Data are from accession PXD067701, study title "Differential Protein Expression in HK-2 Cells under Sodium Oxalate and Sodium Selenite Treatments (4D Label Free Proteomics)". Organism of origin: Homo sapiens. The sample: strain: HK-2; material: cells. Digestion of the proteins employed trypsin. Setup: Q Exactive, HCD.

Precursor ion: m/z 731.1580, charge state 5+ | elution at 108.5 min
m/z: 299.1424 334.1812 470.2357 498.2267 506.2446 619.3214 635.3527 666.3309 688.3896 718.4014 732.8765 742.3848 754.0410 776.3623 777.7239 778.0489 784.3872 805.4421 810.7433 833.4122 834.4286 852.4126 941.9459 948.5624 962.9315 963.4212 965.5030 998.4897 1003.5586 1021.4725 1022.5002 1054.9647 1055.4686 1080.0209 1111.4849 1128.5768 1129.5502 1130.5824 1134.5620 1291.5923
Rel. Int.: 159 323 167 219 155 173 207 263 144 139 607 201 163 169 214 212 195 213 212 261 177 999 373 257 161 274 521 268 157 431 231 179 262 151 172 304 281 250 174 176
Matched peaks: 506.2446 (y4); 619.3214 (y5); 718.4014 (y6); 776.3623 (b14-H2O^2); 833.4122 (y7); 1021.4725 (y9); 1054.9647 (b18^2); 1055.4686 (b18^2 13C); 1134.5620 (y10)
Top hit: AIVDC[Carbamidomethyl]GFEHPSEVQHEC[Carbamidomethyl]IPQAILGMDVLC[Carbamidomethyl]QAK (weak, 60%)
Measured neutral mass: 3650.754 Da